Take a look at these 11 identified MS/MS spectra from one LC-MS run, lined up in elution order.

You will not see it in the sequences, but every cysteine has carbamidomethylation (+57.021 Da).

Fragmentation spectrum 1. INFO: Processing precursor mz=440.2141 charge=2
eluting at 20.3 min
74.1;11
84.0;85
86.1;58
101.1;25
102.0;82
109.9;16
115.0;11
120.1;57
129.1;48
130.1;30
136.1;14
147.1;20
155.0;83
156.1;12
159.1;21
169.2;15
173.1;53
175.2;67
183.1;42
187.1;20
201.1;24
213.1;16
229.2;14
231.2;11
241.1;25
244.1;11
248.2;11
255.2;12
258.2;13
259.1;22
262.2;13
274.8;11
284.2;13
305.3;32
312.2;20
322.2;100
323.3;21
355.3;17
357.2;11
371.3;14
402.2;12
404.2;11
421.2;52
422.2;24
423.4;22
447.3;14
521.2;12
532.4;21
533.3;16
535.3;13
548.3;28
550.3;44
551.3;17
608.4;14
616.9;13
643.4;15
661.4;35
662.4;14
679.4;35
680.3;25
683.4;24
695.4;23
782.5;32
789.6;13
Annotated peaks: 102.0 a1, 120.1 F immonium, 173.1 a2, 175.2 y1, 183.1 b2-H2O, 201.1 b2, 312.2 b3-H2O, 322.2 y2, 404.2 y3-NH3, 421.2 y3, 550.3 y4, 551.3 y4 iso1, 679.4 y5
Likeliest peptide: EAEEVFR
Chance of being right: 99%
Calculated monoisotopic mass: 878.4134 Da; Bonds covered: 5 of 6; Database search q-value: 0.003; Species: Toxoplasma gondii

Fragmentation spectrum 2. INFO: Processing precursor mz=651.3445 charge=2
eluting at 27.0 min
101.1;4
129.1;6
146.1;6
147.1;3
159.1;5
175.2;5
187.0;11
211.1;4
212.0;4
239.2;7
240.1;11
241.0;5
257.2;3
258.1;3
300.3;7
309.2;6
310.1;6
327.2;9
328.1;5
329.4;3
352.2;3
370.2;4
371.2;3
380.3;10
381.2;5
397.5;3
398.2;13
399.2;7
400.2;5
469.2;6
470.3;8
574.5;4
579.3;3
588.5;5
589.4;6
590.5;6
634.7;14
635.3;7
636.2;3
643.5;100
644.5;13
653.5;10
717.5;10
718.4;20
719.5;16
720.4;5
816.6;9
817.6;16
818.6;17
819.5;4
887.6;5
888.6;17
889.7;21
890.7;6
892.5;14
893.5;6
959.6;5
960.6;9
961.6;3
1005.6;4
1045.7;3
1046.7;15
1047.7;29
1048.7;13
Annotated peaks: 101.1 a1, 175.2 y1, 239.2 b2-H2O, 240.1 b2-NH3, 327.2 b3-NH3, 370.2 y3-NH3, 398.2 b4-NH3, 469.2 b5-NH3, 588.5 y5, 717.5 y6, 816.6 y7, 887.6 y8, 1045.7 y10
Likeliest peptide: QQSAAVENSLVR
Chance of being right: 90%
Calculated monoisotopic mass: 1300.6735 Da; Bonds covered: 6 of 11; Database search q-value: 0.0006; Species: Toxoplasma gondii

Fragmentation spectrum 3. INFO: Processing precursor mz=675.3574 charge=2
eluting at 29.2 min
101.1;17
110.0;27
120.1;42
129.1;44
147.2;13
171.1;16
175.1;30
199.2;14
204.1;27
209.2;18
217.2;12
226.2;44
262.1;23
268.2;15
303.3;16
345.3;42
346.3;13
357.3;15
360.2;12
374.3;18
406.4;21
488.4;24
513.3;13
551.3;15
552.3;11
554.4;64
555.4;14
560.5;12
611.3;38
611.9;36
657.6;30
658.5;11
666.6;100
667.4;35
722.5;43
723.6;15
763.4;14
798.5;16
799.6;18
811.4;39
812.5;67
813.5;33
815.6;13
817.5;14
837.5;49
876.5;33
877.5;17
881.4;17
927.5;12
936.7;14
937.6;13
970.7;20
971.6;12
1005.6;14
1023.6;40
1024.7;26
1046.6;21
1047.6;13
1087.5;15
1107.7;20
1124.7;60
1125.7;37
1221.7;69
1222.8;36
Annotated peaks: 101.1 a1, 175.1 y1, 209.2 b2-NH3, 226.2 b2, 345.3 y3, 513.3 b5, 611.3 y11++ or b6-NH3, 666.6 prec-H2O++, 722.5 y6, 723.6 y6 iso1, 837.5 y7, 936.7 y8, 1005.6 b9, 1023.6 y9, 1024.7 y9 iso1, 1124.7 y10, 1125.7 y10 iso1, 1221.7 y11, 1222.8 y11 iso1
Likeliest peptide: KPTSVDYVDAVR
Chance of being right: 99%
Calculated monoisotopic mass: 1348.6987 Da; Bonds covered: 8 of 11; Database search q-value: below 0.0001; Species: Toxoplasma gondii

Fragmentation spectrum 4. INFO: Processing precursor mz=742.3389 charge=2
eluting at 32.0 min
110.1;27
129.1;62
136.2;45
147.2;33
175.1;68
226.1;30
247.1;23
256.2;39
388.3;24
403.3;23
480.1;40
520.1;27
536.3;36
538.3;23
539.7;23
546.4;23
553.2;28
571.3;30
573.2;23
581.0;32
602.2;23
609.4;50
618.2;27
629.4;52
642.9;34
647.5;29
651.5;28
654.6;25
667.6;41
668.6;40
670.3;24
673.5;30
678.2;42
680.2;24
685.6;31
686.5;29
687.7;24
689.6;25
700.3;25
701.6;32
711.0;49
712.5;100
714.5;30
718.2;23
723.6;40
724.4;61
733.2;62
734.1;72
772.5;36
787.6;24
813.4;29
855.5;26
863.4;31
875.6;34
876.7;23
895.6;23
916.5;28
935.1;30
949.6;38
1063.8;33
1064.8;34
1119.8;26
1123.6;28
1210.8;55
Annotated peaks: 147.2 a2, 175.1 b2 or y1, 256.2 b3-H2O, 403.3 b4-H2O, 949.6 y9, 1063.8 y10, 1123.6 b11, 1210.8 y11
Likeliest peptide: SSVFNSEETAADAR
Chance of being right: 90%
Calculated monoisotopic mass: 1482.6587 Da; Bonds covered: 4 of 13; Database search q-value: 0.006; Species: Toxoplasma gondii

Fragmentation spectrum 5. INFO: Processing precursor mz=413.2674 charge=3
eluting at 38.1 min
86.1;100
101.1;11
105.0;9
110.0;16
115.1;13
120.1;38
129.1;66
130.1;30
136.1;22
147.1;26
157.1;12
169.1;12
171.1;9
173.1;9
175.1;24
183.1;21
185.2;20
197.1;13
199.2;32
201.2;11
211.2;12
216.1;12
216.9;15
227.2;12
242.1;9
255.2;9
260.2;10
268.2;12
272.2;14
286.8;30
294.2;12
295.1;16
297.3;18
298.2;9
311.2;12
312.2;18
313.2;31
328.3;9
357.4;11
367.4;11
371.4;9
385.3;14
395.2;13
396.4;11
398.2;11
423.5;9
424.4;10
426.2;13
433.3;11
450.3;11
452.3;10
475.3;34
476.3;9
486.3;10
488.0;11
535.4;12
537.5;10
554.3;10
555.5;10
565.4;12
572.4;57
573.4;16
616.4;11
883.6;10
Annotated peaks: 86.1 L/I immonium, 129.1 y1-H2O, 147.1 y1, 199.2 a2, 227.2 b2, 260.2 y2, 286.8 y5++, 452.3 b4, 475.3 y4, 476.3 y4 iso1, 565.4 b5, 572.4 y5, 573.4 y5 iso1, 883.6 y8
Likeliest peptide: LLKPLTPSQLK
Chance of being right: 99%
Calculated monoisotopic mass: 1236.7806 Da; Bonds covered: 8 of 10; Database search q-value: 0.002; Species: Toxoplasma gondii

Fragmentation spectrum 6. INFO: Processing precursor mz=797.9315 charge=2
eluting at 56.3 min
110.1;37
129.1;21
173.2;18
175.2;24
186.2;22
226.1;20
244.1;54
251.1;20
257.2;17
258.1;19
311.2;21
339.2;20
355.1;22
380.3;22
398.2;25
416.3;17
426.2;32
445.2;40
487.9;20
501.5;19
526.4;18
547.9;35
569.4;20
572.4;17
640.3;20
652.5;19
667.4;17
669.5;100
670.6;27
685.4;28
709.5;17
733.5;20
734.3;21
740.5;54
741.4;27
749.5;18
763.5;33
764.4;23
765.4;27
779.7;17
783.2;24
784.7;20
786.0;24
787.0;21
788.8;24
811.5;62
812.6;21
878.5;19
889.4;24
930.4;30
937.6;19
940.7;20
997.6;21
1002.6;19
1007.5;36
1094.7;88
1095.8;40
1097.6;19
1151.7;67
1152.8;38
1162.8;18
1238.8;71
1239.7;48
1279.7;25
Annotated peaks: 129.1 a2, 175.2 y1, 226.1 b3-H2O, 244.1 b3, 339.2 b4-H2O, 416.3 a5, 426.2 b5-H2O, 547.9 y11++, 572.4 y5, 652.5 y6-NH3, 669.5 y6, 670.6 y6 iso1, 740.5 y7, 741.4 y7 iso1, 811.5 y8, 812.6 y8 iso1, 940.7 y9, 997.6 y10, 1094.7 y11, 1095.8 y11 iso1, 1151.7 y12, 1152.8 y12 iso1, 1238.8 y13, 1239.7 y13 iso1
Likeliest peptide: VGSISGPGEAAPGLLNR
Chance of being right: 99%
Calculated monoisotopic mass: 1593.8475 Da; Bonds covered: 11 of 16; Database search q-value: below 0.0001; Species: Toxoplasma gondii

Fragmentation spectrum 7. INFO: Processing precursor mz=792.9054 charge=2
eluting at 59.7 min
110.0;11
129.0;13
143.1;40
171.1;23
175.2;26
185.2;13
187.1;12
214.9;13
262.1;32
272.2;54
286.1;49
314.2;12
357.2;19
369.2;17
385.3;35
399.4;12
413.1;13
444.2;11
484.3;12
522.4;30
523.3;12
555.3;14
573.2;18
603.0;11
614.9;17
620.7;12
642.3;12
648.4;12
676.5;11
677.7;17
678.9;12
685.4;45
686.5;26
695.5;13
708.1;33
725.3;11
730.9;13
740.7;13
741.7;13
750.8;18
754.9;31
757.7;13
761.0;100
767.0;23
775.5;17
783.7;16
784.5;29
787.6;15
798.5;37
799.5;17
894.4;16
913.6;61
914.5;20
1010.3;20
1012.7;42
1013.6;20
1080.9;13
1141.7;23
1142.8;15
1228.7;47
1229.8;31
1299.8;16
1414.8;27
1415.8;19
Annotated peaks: 110.0 H immonium, 143.1 a2, 171.1 b2, 175.2 y1, 272.2 y2, 286.1 b3, 357.2 b4, 385.3 y3, 444.2 b5, 522.4 y4, 523.3 y4 iso1, 555.3 b6-H2O, 573.2 b6, 614.9 y10++, 685.4 y5, 686.5 y5 iso1, 708.1 y12++, 757.7 y13++, 798.5 y6, 799.5 y6 iso1, 913.6 y7, 914.5 y7 iso1, 1012.7 y8, 1013.6 y8 iso1, 1141.7 y9, 1142.8 y9 iso1, 1228.7 y10, 1229.8 y10 iso1, 1299.8 y11, 1414.8 y12, 1415.8 y12 iso1
Likeliest peptide: AVDASEVDIYHLPR
Chance of being right: 99%
Calculated monoisotopic mass: 1583.7944 Da; Bonds covered: 13 of 13; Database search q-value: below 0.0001; Species: Toxoplasma gondii

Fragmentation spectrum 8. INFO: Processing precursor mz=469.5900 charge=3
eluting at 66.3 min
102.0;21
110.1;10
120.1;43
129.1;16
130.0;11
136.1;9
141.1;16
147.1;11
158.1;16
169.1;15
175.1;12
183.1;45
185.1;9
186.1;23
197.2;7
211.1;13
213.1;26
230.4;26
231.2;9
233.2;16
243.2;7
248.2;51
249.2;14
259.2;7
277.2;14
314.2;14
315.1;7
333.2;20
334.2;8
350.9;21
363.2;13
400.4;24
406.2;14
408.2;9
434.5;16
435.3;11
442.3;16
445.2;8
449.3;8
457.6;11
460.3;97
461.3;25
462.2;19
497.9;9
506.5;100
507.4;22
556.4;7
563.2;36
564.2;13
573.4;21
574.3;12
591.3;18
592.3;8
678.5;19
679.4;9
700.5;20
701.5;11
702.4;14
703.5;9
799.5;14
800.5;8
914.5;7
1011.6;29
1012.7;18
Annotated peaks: 110.1 H immonium, 120.1 F immonium, 158.1 a2 or y1-NH3, 169.1 b2-NH3, 175.1 y1, 186.1 b2, 350.9 y5++, 400.4 y6++, 408.2 y10+++, 506.5 y8++, 563.2 y4 or y9++, 700.5 y5, 701.5 y5 iso1, 799.5 y6, 800.5 y6 iso1, 914.5 y7, 1011.6 y8, 1012.7 y8 iso1
Likeliest peptide: ANPLPDVHQFLR
Chance of being right: 99%
Calculated monoisotopic mass: 1405.7466 Da; Bonds covered: 6 of 11; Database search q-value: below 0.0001; Species: Toxoplasma gondii

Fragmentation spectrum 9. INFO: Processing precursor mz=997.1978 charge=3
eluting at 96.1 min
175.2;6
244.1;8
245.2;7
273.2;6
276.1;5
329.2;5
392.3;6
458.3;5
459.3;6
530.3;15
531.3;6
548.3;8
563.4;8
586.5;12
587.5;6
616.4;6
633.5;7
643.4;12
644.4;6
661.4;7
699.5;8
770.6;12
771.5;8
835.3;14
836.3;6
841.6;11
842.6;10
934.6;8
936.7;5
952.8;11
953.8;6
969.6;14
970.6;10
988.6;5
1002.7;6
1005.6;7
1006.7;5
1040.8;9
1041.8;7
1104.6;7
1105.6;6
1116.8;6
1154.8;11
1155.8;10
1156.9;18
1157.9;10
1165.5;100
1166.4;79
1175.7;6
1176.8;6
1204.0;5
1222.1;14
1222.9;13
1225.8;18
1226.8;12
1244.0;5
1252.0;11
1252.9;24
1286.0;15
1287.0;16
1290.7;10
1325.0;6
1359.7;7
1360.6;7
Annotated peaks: 175.2 y1, 273.2 b4, 392.3 a5, 458.3 y4, 459.3 b6-H2O, 530.3 b7-H2O, 531.3 b7-H2O iso1, 548.3 b7, 586.5 y6, 587.5 y6 iso1, 643.4 b8-H2O, 644.4 b8-H2O iso1, 661.4 b8, 699.5 y7, 770.6 y8, 771.5 y8 iso1, 841.6 y9, 952.8 y20++, 969.6 y10, 970.6 y10 iso1, 1040.8 y11, 1041.8 y11 iso1, 1116.8 y24++, 1154.8 y12, 1165.5 y25++, 1222.1 y26++ or b28-H2O++, 1225.8 y13, 1226.8 y13 iso1, 1286.0 y28++, 1325.0 y14
Likeliest peptide: GSGAFGAIPGASLHGDQAAVANAQAALGAVLAR
Chance of being right: 90%
Calculated monoisotopic mass: 2988.5530 Da; Bonds covered: 17 of 32; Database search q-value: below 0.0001; Species: Toxoplasma gondii

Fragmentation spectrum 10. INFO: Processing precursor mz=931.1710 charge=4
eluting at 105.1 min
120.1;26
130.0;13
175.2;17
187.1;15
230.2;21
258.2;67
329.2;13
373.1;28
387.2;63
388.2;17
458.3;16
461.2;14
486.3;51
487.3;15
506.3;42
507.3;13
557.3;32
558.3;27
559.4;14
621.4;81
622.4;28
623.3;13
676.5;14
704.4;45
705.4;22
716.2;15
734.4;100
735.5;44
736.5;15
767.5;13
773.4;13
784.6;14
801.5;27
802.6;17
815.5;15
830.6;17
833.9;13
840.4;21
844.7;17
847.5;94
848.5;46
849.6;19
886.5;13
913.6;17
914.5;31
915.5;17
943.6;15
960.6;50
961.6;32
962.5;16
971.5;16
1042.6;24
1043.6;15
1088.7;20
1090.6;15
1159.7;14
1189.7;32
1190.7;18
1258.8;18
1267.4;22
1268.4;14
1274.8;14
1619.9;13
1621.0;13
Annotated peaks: 120.1 F immonium, 175.2 y1, 230.2 a2, 258.2 b2, 387.2 b3, 388.2 b3 iso1, 486.3 b4, 487.3 b4 iso1, 506.3 y4, 507.3 y4 iso1, 621.4 y5, 622.4 y5 iso1, 734.4 y6, 735.5 y6 iso1, 840.4 b7-H2O, 847.5 y7, 848.5 y7 iso1, 943.6 y8-NH3 or a8, 960.6 y8, 961.6 y8 iso1, 971.5 b8, 1042.6 b9, 1043.6 b9 iso1, 1088.7 y9, 1159.7 y10, 1189.7 b10, 1190.7 b10 iso1, 1267.4 y22++, 1274.8 y11, 1619.9 y14, 1621.0 y14 iso1
Likeliest peptide: AWEVPCDIAFPCATQNEISEEDAQLLIDNGCR
Chance of being right: 99%
Calculated monoisotopic mass: 3720.6494 Da; Bonds covered: 16 of 31; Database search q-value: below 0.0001; Species: Toxoplasma gondii

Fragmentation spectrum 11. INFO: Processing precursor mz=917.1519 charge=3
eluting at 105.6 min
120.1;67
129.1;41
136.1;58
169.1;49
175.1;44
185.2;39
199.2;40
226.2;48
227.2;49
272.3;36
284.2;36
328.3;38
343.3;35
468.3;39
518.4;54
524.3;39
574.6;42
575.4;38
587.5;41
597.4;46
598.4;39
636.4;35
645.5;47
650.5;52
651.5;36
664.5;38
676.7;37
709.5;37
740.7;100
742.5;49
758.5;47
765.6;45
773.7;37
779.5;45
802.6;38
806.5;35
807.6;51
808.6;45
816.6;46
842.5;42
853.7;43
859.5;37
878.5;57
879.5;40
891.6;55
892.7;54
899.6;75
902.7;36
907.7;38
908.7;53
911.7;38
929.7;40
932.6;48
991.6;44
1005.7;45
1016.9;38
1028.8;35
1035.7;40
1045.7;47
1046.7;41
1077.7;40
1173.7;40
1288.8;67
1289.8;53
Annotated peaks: 120.1 F immonium, 175.1 y1, 272.3 y2, 650.5 y6, 891.6 y9, 1005.7 y10, 1028.8 y21++, 1035.7 b11, 1288.8 y13, 1289.8 y13 iso1
Likeliest peptide: M[Oxidation]PFASSGGGNLLLLSPSVNPGSPPAIPR
Chance of being right: 90%
Calculated monoisotopic mass: 2748.4269 Da; Bonds covered: 8 of 27; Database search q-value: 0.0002; Species: Toxoplasma gondii

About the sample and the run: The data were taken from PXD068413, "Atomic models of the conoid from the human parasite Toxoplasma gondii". organism=Toxoplasma gondii. For digestion, trypsin was used. Spectra were acquired on Orbitrap Eclipse. Fragments were measured at unit resolution, so match them within 0.5 m/z.